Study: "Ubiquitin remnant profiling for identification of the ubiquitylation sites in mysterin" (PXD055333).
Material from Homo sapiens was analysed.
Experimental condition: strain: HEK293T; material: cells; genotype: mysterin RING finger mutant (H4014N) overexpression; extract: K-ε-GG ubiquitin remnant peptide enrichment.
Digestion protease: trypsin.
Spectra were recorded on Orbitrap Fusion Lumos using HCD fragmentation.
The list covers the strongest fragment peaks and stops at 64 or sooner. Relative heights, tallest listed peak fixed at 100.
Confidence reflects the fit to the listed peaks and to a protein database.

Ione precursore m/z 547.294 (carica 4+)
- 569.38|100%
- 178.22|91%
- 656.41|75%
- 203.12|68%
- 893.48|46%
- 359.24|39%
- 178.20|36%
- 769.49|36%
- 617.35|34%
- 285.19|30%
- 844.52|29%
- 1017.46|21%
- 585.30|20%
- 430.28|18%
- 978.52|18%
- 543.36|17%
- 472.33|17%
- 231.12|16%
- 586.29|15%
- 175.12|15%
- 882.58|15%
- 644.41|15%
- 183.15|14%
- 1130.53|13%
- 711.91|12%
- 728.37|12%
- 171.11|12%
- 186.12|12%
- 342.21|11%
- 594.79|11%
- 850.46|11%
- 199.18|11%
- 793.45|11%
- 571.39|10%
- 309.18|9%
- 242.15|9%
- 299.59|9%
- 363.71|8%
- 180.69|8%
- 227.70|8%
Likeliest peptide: VMGLSNYHC(+57.02)K(+114.04)LLSPILAR (confident, 99%)
PTMs: carbamidomethylation on C9 and a diglycine remnant of ubiquitin on K10; Formula: C96H160N28O26S2; Matched intensity: 52%; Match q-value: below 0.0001; Observed mass: 2185.147 Da
Fragment matches: 171.11 int. GL; 175.12 y1; 203.12 a2; 231.12 b2; 285.19 y5^2; 342.21 y3-17; 359.24 y3; 472.33 y4; 569.38 y5; 656.41 y6; 769.49 y7; 882.58 y8; 893.48 y14^2; 978.52 y16^2